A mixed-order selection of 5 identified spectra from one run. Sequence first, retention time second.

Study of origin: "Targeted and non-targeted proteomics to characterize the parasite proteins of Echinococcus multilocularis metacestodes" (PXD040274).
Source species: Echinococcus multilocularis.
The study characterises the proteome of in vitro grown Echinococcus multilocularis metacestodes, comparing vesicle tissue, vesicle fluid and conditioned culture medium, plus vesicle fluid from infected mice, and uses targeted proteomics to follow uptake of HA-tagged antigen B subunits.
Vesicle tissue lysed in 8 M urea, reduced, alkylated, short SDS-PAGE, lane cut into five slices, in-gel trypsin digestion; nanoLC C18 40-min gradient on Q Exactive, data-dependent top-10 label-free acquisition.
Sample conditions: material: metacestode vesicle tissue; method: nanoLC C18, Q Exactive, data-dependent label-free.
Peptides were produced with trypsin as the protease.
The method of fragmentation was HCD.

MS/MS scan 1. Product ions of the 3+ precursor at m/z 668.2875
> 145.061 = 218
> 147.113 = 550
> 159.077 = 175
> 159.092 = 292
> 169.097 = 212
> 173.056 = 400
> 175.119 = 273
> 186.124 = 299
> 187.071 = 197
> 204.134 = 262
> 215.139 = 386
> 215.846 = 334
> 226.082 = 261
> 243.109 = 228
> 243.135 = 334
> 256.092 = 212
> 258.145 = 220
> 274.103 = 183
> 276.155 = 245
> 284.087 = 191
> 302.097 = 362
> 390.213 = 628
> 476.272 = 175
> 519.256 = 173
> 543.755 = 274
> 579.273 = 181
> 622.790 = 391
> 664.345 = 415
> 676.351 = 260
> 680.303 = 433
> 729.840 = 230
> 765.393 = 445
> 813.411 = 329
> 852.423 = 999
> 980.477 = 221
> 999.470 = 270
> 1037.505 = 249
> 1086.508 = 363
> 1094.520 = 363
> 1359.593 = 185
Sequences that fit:
#1 DGEENVN(+0.98)SASGEHAESLEK (almost certain)
Interpreted peaks:
> 145.061 = 218 [a2+]
> 147.113 = 550 [y1+]
> 159.077 = 175 [int SA]
> 159.092 = 292 [unknown]
> 169.097 = 212 [unknown]
> 173.056 = 400 [b2+]
> 175.119 = 273 [unknown]
> 186.124 = 299 [unknown]
> 187.071 = 197 [int GE]
> 204.134 = 262 [unknown]
> 215.139 = 386 [int LE-CO]
> 215.846 = 334 [unknown]
> 226.082 = 261 [unknown]
> 243.109 = 228 [unknown]
> 243.135 = 334 [int LE]
> 256.092 = 212 [unknown]
> 258.145 = 220 [y2-H2O+]
> 274.103 = 183 [a3+]
> 276.155 = 245 [y2+]
> 284.087 = 191 [b3-H2O+]
> 302.097 = 362 [b3+]
> 390.213 = 628 [unknown]
> 476.272 = 175 [y4+]
> 519.256 = 173 [unknown]
> 543.755 = 274 [y10++]
> 579.273 = 181 [y11++]
> 622.790 = 391 [y12++]
> 664.345 = 415 [unknown]
> 676.351 = 260 [y6+]
> 680.303 = 433 [y13++]
> 729.840 = 230 [y14++]
> 765.393 = 445 [unknown]
> 813.411 = 329 [y7+]
> 852.423 = 999 [unknown]
> 980.477 = 221 [unknown]
> 999.470 = 270 [y9+]
> 1037.505 = 249 [unknown]
> 1086.508 = 363 [y10+]
> 1094.520 = 363 [unknown]
> 1359.593 = 185 [y13+]
tR = 19.1 min

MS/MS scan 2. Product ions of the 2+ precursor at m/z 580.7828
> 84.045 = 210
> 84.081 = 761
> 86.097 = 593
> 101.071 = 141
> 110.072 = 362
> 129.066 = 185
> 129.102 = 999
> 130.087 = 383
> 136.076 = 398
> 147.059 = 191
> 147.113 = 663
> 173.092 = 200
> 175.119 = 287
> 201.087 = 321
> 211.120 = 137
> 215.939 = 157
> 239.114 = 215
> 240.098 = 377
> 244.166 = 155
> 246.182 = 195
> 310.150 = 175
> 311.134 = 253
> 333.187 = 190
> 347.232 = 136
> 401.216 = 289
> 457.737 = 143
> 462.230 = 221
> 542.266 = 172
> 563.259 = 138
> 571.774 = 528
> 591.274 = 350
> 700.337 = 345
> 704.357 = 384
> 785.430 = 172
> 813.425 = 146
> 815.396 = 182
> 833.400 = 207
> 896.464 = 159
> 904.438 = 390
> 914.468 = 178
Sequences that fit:
#1 QQAELEETGR (almost certain)
Interpreted peaks:
> 84.045 = 210 [imm E-H2O]
> 84.081 = 761 [unknown]
> 86.097 = 593 [imm L/I]
> 101.071 = 141 [a1+]
> 110.072 = 362 [unknown]
> 129.066 = 185 [unknown]
> 129.102 = 999 [unknown]
> 130.087 = 383 [unknown]
> 136.076 = 398 [unknown]
> 147.059 = 191 [unknown]
> 147.113 = 663 [unknown]
> 173.092 = 200 [unknown]
> 175.119 = 287 [y1+]
> 201.087 = 321 [unknown]
> 211.120 = 137 [unknown]
> 215.939 = 157 [unknown]
> 239.114 = 215 [b2-H2O+]
> 240.098 = 377 [b2-NH3+]
> 244.166 = 155 [unknown]
> 246.182 = 195 [unknown]
> 310.150 = 175 [b3-H2O+]
> 311.134 = 253 [b3-NH3+]
> 333.187 = 190 [y3+]
> 347.232 = 136 [unknown]
> 401.216 = 289 [unknown]
> 457.737 = 143 [unknown]
> 462.230 = 221 [y4+]
> 542.266 = 172 [unknown]
> 563.259 = 138 [unknown]
> 571.774 = 528 [p-H2O++]
> 591.274 = 350 [y5+]
> 700.337 = 345 [unknown]
> 704.357 = 384 [y6+]
> 785.430 = 172 [unknown]
> 813.425 = 146 [unknown]
> 815.396 = 182 [y7-H2O+]
> 833.400 = 207 [y7+]
> 896.464 = 159 [unknown]
> 904.438 = 390 [y8+]
> 914.468 = 178 [unknown]
tR = 15.9 min

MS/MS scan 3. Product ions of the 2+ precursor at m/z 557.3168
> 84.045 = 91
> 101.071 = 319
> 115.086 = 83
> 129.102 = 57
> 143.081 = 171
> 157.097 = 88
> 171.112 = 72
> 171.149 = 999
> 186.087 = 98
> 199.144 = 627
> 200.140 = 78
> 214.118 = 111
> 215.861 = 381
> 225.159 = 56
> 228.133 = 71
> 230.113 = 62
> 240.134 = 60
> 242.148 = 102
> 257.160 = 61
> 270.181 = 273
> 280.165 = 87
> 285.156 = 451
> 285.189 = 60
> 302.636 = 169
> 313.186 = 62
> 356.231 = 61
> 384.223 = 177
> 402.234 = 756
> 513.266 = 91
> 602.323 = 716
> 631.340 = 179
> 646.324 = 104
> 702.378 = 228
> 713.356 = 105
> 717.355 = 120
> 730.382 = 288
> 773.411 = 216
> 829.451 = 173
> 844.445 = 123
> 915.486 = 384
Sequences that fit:
#1 VVAAAATQPSAK (almost certain)
Interpreted peaks:
> 84.045 = 91 [imm Q-NH3]
> 101.071 = 319 [imm Q]
> 115.086 = 83 [int AA-CO]
> 129.102 = 57 [y1-H2O+]
> 143.081 = 171 [int AA]
> 157.097 = 88 [unknown]
> 171.112 = 72 [int VA]
> 171.149 = 999 [a2+]
> 186.087 = 98 [unknown]
> 199.144 = 627 [b2+]
> 200.140 = 78 [y2-H2O+]
> 214.118 = 111 [int AAA]
> 215.861 = 381 [unknown]
> 225.159 = 56 [unknown]
> 228.133 = 71 [unknown]
> 230.113 = 62 [int TQ]
> 240.134 = 60 [unknown]
> 242.148 = 102 [int VAA]
> 257.160 = 61 [unknown]
> 270.181 = 273 [b3+]
> 280.165 = 87 [unknown]
> 285.156 = 451 [int AAAA]
> 285.189 = 60 [unknown]
> 302.636 = 169 [unknown]
> 313.186 = 62 [int VAAA]
> 356.231 = 61 [unknown]
> 384.223 = 177 [y4-H2O+]
> 402.234 = 756 [y4+]
> 513.266 = 91 [y5-NH3+]
> 602.323 = 716 [unknown]
> 631.340 = 179 [y6+]
> 646.324 = 104 [unknown]
> 702.378 = 228 [y7+]
> 713.356 = 105 [unknown]
> 717.355 = 120 [unknown]
> 730.382 = 288 [unknown]
> 773.411 = 216 [y8+]
> 829.451 = 173 [unknown]
> 844.445 = 123 [y9+]
> 915.486 = 384 [y10+]
tR = 15.2 min

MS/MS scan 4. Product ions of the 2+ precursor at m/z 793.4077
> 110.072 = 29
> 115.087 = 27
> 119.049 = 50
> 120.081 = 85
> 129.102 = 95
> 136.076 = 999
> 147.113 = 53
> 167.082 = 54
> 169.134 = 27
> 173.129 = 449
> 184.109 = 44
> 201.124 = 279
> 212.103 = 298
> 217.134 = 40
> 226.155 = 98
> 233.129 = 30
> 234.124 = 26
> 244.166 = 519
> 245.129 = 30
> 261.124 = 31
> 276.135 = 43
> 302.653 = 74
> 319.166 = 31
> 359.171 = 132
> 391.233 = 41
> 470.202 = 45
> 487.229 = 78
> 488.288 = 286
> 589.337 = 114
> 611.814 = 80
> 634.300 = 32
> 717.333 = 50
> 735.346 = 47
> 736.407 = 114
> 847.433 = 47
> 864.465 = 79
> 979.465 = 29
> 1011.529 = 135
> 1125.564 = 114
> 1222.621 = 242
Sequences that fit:
#1 SLYPNFQFTPFPK (almost certain)
Interpreted peaks:
> 110.072 = 29 [unknown]
> 115.087 = 27 [unknown]
> 119.049 = 50 [unknown]
> 120.081 = 85 [imm F]
> 129.102 = 95 [y1-H2O+]
> 136.076 = 999 [imm Y]
> 147.113 = 53 [y1+]
> 167.082 = 54 [unknown]
> 169.134 = 27 [unknown]
> 173.129 = 449 [a2+]
> 184.109 = 44 [int PN-CO]
> 201.124 = 279 [b2+]
> 212.103 = 298 [int PN]
> 217.134 = 40 [int PF-CO]
> 226.155 = 98 [y2-H2O+]
> 233.129 = 30 [int YP-CO]
> 234.124 = 26 [unknown]
> 244.166 = 519 [y2+]
> 245.129 = 30 [int PF]
> 261.124 = 31 [int YP]
> 276.135 = 43 [int FQ]
> 302.653 = 74 [unknown]
> 319.166 = 31 [unknown]
> 359.171 = 132 [int PNF]
> 391.233 = 41 [y3+]
> 470.202 = 45 [unknown]
> 487.229 = 78 [int PNFQ]
> 488.288 = 286 [y4+]
> 589.337 = 114 [y5+]
> 611.814 = 80 [y10++]
> 634.300 = 32 [int PNFQF]
> 717.333 = 50 [unknown]
> 735.346 = 47 [int PNFQFT]
> 736.407 = 114 [y6+]
> 847.433 = 47 [y7-NH3+]
> 864.465 = 79 [y7+]
> 979.465 = 29 [b8-H2O+]
> 1011.529 = 135 [y8+]
> 1125.564 = 114 [y9+]
> 1222.621 = 242 [y10+]
tR = 42.0 min

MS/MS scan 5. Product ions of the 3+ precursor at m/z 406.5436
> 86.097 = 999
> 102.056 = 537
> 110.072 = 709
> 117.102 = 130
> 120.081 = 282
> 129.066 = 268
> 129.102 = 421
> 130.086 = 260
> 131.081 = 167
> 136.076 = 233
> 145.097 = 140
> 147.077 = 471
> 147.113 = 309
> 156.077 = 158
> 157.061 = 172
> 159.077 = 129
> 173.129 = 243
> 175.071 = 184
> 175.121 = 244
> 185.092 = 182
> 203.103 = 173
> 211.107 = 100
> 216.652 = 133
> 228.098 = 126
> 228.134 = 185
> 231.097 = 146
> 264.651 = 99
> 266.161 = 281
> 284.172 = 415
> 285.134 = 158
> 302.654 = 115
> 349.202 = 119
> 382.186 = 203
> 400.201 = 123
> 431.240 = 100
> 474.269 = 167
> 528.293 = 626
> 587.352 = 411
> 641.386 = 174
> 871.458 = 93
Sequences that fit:
#1 SSATTELPFHK (almost certain)
Interpreted peaks:
> 86.097 = 999 [imm L/I]
> 102.056 = 537 [imm E]
> 110.072 = 709 [imm H]
> 117.102 = 130 [unknown]
> 120.081 = 282 [imm F]
> 129.066 = 268 [unknown]
> 129.102 = 421 [y1-H2O+]
> 130.086 = 260 [y1-NH3+]
> 131.081 = 167 [int SA-CO]
> 136.076 = 233 [unknown]
> 145.097 = 140 [unknown]
> 147.077 = 471 [a2+]
> 147.113 = 309 [y1+]
> 156.077 = 158 [unknown]
> 157.061 = 172 [b2-H2O+]
> 159.077 = 129 [int SA]
> 173.129 = 243 [unknown]
> 175.071 = 184 [b2+]
> 175.121 = 244 [unknown]
> 185.092 = 182 [int TT-H2O]
> 203.103 = 173 [int TT]
> 211.107 = 100 [unknown]
> 216.652 = 133 [unknown]
> 228.098 = 126 [b3-H2O+]
> 228.134 = 185 [unknown]
> 231.097 = 146 [int TE]
> 264.651 = 99 [y4++]
> 266.161 = 281 [y2-H2O+]
> 284.172 = 415 [y2+]
> 285.134 = 158 [int FH]
> 302.654 = 115 [unknown]
> 349.202 = 119 [unknown]
> 382.186 = 203 [int PFH]
> 400.201 = 123 [unknown]
> 431.240 = 100 [y3+]
> 474.269 = 167 [unknown]
> 528.293 = 626 [y4+]
> 587.352 = 411 [unknown]
> 641.386 = 174 [unknown]
> 871.458 = 93 [unknown]
tR = 22.1 min